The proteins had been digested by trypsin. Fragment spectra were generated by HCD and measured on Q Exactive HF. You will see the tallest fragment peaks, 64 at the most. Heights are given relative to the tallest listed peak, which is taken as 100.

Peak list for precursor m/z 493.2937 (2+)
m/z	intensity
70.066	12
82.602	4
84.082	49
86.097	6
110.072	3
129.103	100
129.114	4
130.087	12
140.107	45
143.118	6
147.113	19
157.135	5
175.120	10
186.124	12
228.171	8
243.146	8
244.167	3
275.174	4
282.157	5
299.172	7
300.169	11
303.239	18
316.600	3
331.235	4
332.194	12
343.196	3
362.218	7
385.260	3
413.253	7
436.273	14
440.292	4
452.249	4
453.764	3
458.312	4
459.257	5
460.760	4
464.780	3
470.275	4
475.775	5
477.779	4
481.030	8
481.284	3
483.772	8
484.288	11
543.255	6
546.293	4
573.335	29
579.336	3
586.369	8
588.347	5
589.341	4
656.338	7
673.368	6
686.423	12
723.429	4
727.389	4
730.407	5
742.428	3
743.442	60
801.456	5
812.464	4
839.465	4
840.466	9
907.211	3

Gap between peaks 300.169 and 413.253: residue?
Observed difference: 113.084. Matching residue: leucine or isoleucine (L/I). Residue mass: 113.084.

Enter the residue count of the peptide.
Peptide length = 11 residues.

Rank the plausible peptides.
  GGKGLGK(prop)GGAK - 0.90

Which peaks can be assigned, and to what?
y1	147.113
y3	275.174
y4	332.194
y6	573.335
y7	686.423
y8	743.442
y9++	436.273
y10++	464.780
b3	243.146
b4	300.169
b5	413.253
b6	470.275
b10	839.465
y1-H2O	129.103
y1-NH3	130.087
b4-H2O	282.157
a5	385.260
p-H2O++	484.288
internal GK(prop)G	299.172
K-NH3 immonium	84.082
L/I immonium	86.097